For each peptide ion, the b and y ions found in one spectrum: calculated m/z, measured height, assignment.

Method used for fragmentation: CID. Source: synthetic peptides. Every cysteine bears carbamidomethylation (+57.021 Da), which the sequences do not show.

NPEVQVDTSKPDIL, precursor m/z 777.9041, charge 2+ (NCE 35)
```
m/z: 1343.705 | I: 40 [y12]
m/z: 1310.622 | I: 70 [b12]
m/z: 1214.663 | I: 210 [y11]
m/z: 1195.595 | I: 30 [b11]
m/z: 1115.594 | I: 470 [y10]
m/z: 1098.543 | I: 999 [b10]
m/z: 987.536 | I: 340 [y9]
m/z: 970.448 | I: 330 [b9]
m/z: 888.467 | I: 559 [y8]
m/z: 883.416 | I: 200 [b8]
m/z: 782.368 | I: 50 [b7]
m/z: 720.883 | I: 509 [y13^2]
m/z: 712.357 | I: 679 [b13^2]
m/z: 672.393 | I: 210 [y6]
m/z: 667.341 | I: 450 [b6]
m/z: 655.815 | I: 220 [b12^2]
m/z: 607.835 | I: 20 [y11^2]
m/z: 585.361 | I: 350 [y5]
m/z: 568.273 | I: 260 [b5]
m/z: 558.301 | I: 30 [y10^2]
m/z: 549.775 | I: 70 [b10^2]
m/z: 494.271 | I: 40 [y9^2]
m/z: 457.266 | I: 589 [y4]
m/z: 440.214 | I: 220 [b4]
m/z: 387.224 | I: 30 [y7^2]
m/z: 360.213 | I: 20 [y3]
m/z: 341.146 | I: 130 [b3]
m/z: 245.186 | I: 40 [y2]
```

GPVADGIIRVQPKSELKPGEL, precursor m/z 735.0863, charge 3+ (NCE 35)
```
m/z: 1106.632 | I: 190 [b11]
m/z: 1097.620 | I: 130 [y10]
m/z: 1036.579 | I: 20 [b20^2]
m/z: 1025.089 | I: 230 [y19^2]
m/z: 1000.567 | I: 20 [y9]
m/z: 978.573 | I: 50 [b10]
m/z: 975.555 | I: 749 [y18^2]
m/z: 943.547 | I: 20 [b18^2]
m/z: 940.036 | I: 539 [y17^2]
m/z: 895.020 | I: 340 [b17^2]
m/z: 882.523 | I: 999 [y16^2]
m/z: 879.505 | I: 60 [b9]
m/z: 872.472 | I: 190 [y8]
m/z: 854.012 | I: 80 [y15^2]
m/z: 830.973 | I: 50 [b16^2]
m/z: 797.470 | I: 230 [y14^2]
m/z: 785.440 | I: 20 [y7]
m/z: 774.431 | I: 90 [b15^2]
m/z: 740.928 | I: 20 [y13^2]
m/z: 723.404 | I: 60 [b8]
m/z: 709.909 | I: 60 [b14^2]
m/z: 666.393 | I: 40 [b13^2]
m/z: 662.877 | I: 40 [y12^2]
m/z: 656.398 | I: 100 [y6]
m/z: 613.343 | I: 40 [y11^2]
m/z: 610.320 | I: 40 [b7]
m/z: 553.819 | I: 40 [b11^2]
m/z: 549.314 | I: 160 [y10^2]
m/z: 543.314 | I: 50 [y5]
m/z: 497.235 | I: 20 [b6]
m/z: 489.790 | I: 20 [b10^2]
m/z: 440.214 | I: 180 [b5]
m/z: 415.219 | I: 190 [y4]
m/z: 325.187 | I: 40 [b4]
m/z: 254.150 | I: 40 [b3]
```

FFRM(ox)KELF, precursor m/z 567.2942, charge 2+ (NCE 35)
```
m/z: 986.513 | I: 20 [y7]
m/z: 968.502 | I: 410 [b7]
m/z: 855.418 | I: 20 [b6]
m/z: 839.444 | I: 200 [y6]
m/z: 726.376 | I: 20 [b5]
m/z: 598.281 | I: 30 [b4]
m/z: 536.308 | I: 180 [y4]
m/z: 493.760 | I: 190 [y7^2]
m/z: 484.755 | I: 999 [b7^2]
m/z: 451.245 | I: 20 [b3]
m/z: 428.213 | I: 60 [b6^2]
m/z: 420.226 | I: 120 [y6^2]
m/z: 408.213 | I: 30 [y3]
m/z: 363.691 | I: 30 [b5^2]
m/z: 342.175 | I: 20 [y5^2]
m/z: 299.644 | I: 10 [b4^2]
m/z: 295.144 | I: 80 [b2]
m/z: 279.170 | I: 20 [y2]
m/z: 268.658 | I: 20 [y4^2]
m/z: 166.086 | I: 90 [y1]
```

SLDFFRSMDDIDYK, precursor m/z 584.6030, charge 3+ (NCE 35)
```
m/z: 776.343 | I: 999 [y12^2]
m/z: 768.341 | I: 30 [y6]
m/z: 721.816 | I: 50 [b12^2]
m/z: 718.829 | I: 120 [y11^2]
m/z: 645.295 | I: 50 [y10^2]
m/z: 571.761 | I: 20 [y9^2]
m/z: 550.247 | I: 10 [b9^2]
m/z: 492.734 | I: 20 [b8^2]
m/z: 463.219 | I: 10 [b4]
m/z: 316.150 | I: 30 [b3]
m/z: 310.176 | I: 30 [y2]
m/z: 201.123 | I: 50 [b2]
```

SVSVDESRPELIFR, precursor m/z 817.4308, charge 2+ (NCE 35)
```
m/z: 1459.743 | I: 230 [b13]
m/z: 1312.674 | I: 160 [b12]
m/z: 1261.654 | I: 20 [y10]
m/z: 1199.590 | I: 100 [b11]
m/z: 1086.506 | I: 380 [b10]
m/z: 1017.584 | I: 40 [y8]
m/z: 957.464 | I: 70 [b9]
m/z: 930.552 | I: 10 [y7]
m/z: 860.411 | I: 270 [b8]
m/z: 774.451 | I: 899 [y6]
m/z: 724.381 | I: 80 [y12^2]
m/z: 704.310 | I: 10 [b7]
m/z: 680.865 | I: 30 [y11^2]
m/z: 677.398 | I: 30 [y5]
m/z: 631.330 | I: 50 [y10^2]
m/z: 617.278 | I: 10 [b6]
m/z: 600.299 | I: 30 [b11^2]
m/z: 573.817 | I: 999 [y9^2]
m/z: 548.355 | I: 420 [y4]
m/z: 509.296 | I: 649 [y8^2]
m/z: 488.235 | I: 20 [b5]
m/z: 465.780 | I: 30 [y7^2]
m/z: 435.271 | I: 60 [y3]
m/z: 373.208 | I: 30 [b4]
m/z: 322.187 | I: 50 [y2]
m/z: 274.140 | I: 20 [b3]
```

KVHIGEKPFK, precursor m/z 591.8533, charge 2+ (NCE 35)
```
m/z: 1054.604 | I: 210 [y9]
m/z: 1036.594 | I: 180 [b9]
m/z: 955.536 | I: 330 [y8]
m/z: 889.525 | I: 30 [b8]
m/z: 818.477 | I: 410 [y7]
m/z: 792.473 | I: 290 [b7]
m/z: 705.393 | I: 629 [y6]
m/z: 664.378 | I: 290 [b6]
m/z: 648.372 | I: 50 [y5]
m/z: 535.335 | I: 220 [b5]
m/z: 527.806 | I: 869 [y9^2]
m/z: 519.329 | I: 380 [y4]
m/z: 518.801 | I: 180 [b9^2]
m/z: 478.314 | I: 999 [b4]
m/z: 445.266 | I: 140 [b8^2]
m/z: 409.742 | I: 20 [y7^2]
m/z: 396.740 | I: 10 [b7^2]
m/z: 391.234 | I: 260 [y3]
m/z: 365.230 | I: 130 [b3]
m/z: 332.692 | I: 10 [b6^2]
m/z: 294.181 | I: 30 [y2]
m/z: 228.171 | I: 60 [b2]
```

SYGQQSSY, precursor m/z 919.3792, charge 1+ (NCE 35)
```
m/z: 832.347 | I: 40 [y7]
m/z: 738.305 | I: 889 [b7]
m/z: 669.284 | I: 589 [y6]
m/z: 651.273 | I: 849 [b6]
m/z: 612.262 | I: 120 [y5]
m/z: 564.241 | I: 999 [b5]
m/z: 484.204 | I: 420 [y4]
m/z: 436.183 | I: 240 [b4]
m/z: 356.145 | I: 20 [y3]
m/z: 308.124 | I: 30 [b3]
m/z: 269.113 | I: 10 [y2]
```

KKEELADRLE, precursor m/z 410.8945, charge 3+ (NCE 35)
```
m/z: 716.394 | I: 40 [y6]
m/z: 628.366 | I: 40 [b5]
m/z: 603.310 | I: 949 [y5]
m/z: 551.791 | I: 140 [y9^2]
m/z: 542.311 | I: 160 [b9^2]
m/z: 532.273 | I: 999 [y4]
m/z: 515.282 | I: 60 [b4]
m/z: 485.769 | I: 60 [b8^2]
m/z: 417.246 | I: 110 [y3]
m/z: 386.240 | I: 30 [b3]
m/z: 358.701 | I: 90 [y6^2]
m/z: 350.205 | I: 110 [b6^2]
m/z: 314.687 | I: 200 [b5^2]
m/z: 302.158 | I: 260 [y5^2]
m/z: 261.145 | I: 40 [y2]
m/z: 258.145 | I: 20 [b4^2]
m/z: 257.197 | I: 20 [b2]
m/z: 148.060 | I: 90 [y1]
m/z: 129.102 | I: 30 [b2^2]
```

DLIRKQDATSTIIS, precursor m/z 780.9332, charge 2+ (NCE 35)
```
m/z: 1342.733 | I: 30 [b12]
m/z: 1229.648 | I: 70 [b11]
m/z: 1128.601 | I: 60 [b10]
m/z: 1063.563 | I: 20 [y10]
m/z: 1041.569 | I: 130 [b9]
m/z: 940.521 | I: 150 [b8]
m/z: 935.468 | I: 20 [y9]
m/z: 869.484 | I: 290 [b7]
m/z: 754.457 | I: 240 [b6]
m/z: 728.412 | I: 999 [b13^2]
m/z: 723.420 | I: 180 [y13^2]
m/z: 692.383 | I: 110 [y7]
m/z: 671.870 | I: 549 [b12^2]
m/z: 666.878 | I: 200 [y12^2]
m/z: 626.398 | I: 100 [b5]
m/z: 621.345 | I: 100 [y6]
m/z: 615.328 | I: 140 [b11^2]
m/z: 610.336 | I: 30 [y11^2]
m/z: 564.804 | I: 70 [b10^2]
m/z: 532.285 | I: 20 [y10^2]
m/z: 521.288 | I: 70 [b9^2]
m/z: 520.298 | I: 30 [y5]
m/z: 498.303 | I: 240 [b4]
m/z: 470.764 | I: 30 [b8^2]
m/z: 435.246 | I: 20 [b7^2]
m/z: 433.266 | I: 10 [y4]
m/z: 342.202 | I: 40 [b3]
m/z: 332.218 | I: 20 [y3]
m/z: 229.118 | I: 30 [b2]
```

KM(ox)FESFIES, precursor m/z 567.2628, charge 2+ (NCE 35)
```
m/z: 1028.476 | I: 50 [b8]
m/z: 1005.423 | I: 10 [y8]
m/z: 899.433 | I: 370 [b7]
m/z: 858.388 | I: 20 [y7]
m/z: 786.349 | I: 110 [b6]
m/z: 639.281 | I: 30 [b5]
m/z: 582.277 | I: 10 [y5]
m/z: 552.249 | I: 70 [b4]
m/z: 514.742 | I: 999 [b8^2]
m/z: 495.245 | I: 50 [y4]
m/z: 450.220 | I: 190 [b7^2]
m/z: 423.206 | I: 20 [b3]
m/z: 393.678 | I: 30 [b6^2]
m/z: 348.177 | I: 30 [y3]
m/z: 276.138 | I: 10 [b2]
m/z: 235.092 | I: 80 [y2]
```

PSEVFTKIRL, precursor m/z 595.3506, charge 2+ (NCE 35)
```
m/z: 1092.641 | I: 100 [y9]
m/z: 1058.599 | I: 20 [b9]
m/z: 1005.609 | I: 180 [y8]
m/z: 902.498 | I: 70 [b8]
m/z: 876.567 | I: 420 [y7]
m/z: 789.414 | I: 100 [b7]
m/z: 777.498 | I: 999 [y6]
m/z: 661.319 | I: 40 [b6]
m/z: 630.430 | I: 519 [y5]
m/z: 560.271 | I: 110 [b5]
m/z: 546.824 | I: 569 [y9^2]
m/z: 529.382 | I: 759 [y4]
m/z: 503.308 | I: 300 [y8^2]
m/z: 451.753 | I: 10 [b8^2]
m/z: 438.787 | I: 110 [y7^2]
m/z: 413.203 | I: 290 [b4]
m/z: 401.287 | I: 260 [y3]
m/z: 395.211 | I: 20 [b7^2]
m/z: 389.253 | I: 60 [y6^2]
m/z: 315.719 | I: 50 [y5^2]
m/z: 314.135 | I: 290 [b3]
m/z: 288.203 | I: 210 [y2]
m/z: 185.092 | I: 70 [b2]
```

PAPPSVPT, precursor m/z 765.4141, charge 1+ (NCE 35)
```
m/z: 646.356 | I: 30 [b7]
m/z: 597.324 | I: 999 [y6]
m/z: 549.303 | I: 529 [b6]
m/z: 450.235 | I: 10 [b5]
m/z: 363.203 | I: 70 [b4]
```

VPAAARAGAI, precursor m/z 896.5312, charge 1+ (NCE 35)
```
m/z: 797.463 | I: 150 [y9]
m/z: 765.437 | I: 979 [b9]
m/z: 700.410 | I: 450 [y8]
m/z: 694.399 | I: 220 [b8]
m/z: 637.378 | I: 180 [b7]
m/z: 629.373 | I: 150 [y7]
m/z: 566.341 | I: 999 [b6]
m/z: 558.336 | I: 70 [y6]
m/z: 487.299 | I: 120 [y5]
m/z: 410.240 | I: 350 [b5]
m/z: 339.203 | I: 130 [b4]
m/z: 331.198 | I: 10 [y4]
m/z: 268.166 | I: 20 [b3]
```